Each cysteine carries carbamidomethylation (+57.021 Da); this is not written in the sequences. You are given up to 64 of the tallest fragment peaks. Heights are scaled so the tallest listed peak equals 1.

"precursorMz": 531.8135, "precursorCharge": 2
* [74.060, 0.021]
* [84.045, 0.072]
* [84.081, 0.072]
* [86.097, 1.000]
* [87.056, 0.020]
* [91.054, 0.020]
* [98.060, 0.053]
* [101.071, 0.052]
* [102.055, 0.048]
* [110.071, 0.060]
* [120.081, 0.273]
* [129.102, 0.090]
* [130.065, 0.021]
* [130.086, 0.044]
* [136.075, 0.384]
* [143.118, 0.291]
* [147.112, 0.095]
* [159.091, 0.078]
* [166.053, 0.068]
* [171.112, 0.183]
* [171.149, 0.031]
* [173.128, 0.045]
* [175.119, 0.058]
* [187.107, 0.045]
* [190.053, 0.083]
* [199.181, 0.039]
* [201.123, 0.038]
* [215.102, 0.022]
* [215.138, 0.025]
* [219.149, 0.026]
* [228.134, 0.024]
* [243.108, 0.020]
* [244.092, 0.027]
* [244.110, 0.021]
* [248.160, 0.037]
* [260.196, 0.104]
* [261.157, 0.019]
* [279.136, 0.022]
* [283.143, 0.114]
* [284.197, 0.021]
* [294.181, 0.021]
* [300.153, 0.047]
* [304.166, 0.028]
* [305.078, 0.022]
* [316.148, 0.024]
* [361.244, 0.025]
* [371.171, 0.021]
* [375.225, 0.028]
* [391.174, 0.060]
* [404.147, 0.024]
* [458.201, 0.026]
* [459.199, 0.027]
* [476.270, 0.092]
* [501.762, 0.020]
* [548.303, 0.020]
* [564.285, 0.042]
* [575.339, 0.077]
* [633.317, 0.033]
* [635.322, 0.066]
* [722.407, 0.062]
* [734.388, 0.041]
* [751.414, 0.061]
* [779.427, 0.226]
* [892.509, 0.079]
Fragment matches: 147.112 is y1 +K; 260.196 is y2 +L; 375.225 is y3 +D; 476.270 is y4 +T; 575.339 is y5 +V; 722.407 is y6 +F; 779.427 is y7 +G; 892.509 is y8 +L; 171.112 is b2 +GL; 284.197 is b3 +L; 129.102 is y1-H2O; 130.086 is y1-NH3; 143.118 is a2; 173.128 is VT-CO internal; 201.123 is VT internal; 304.166 is GFV internal; 316.148 is VTD internal; 74.060 is Imm-T; 84.081 is Imm-K-NH3; 86.097 is Imm-L/I; 120.081 is Imm-F
Proposed sequence: GLLGFVTDLK
ID confidence: firm
Mods: none; Formula: C50H83N11O14; Error: +0.3 ppm; Bond coverage: 8 of 9; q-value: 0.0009; Measured neutral mass: 1061.612 Da; Termini: one end was not made by the enzyme; Order taken from the database: G1-L2

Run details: The material is from Mus musculus. Sample conditions: genotype: wild type. The proteins were cleaved with trypsin. MS instrument: Q Exactive Plus | fragmentation: HCD.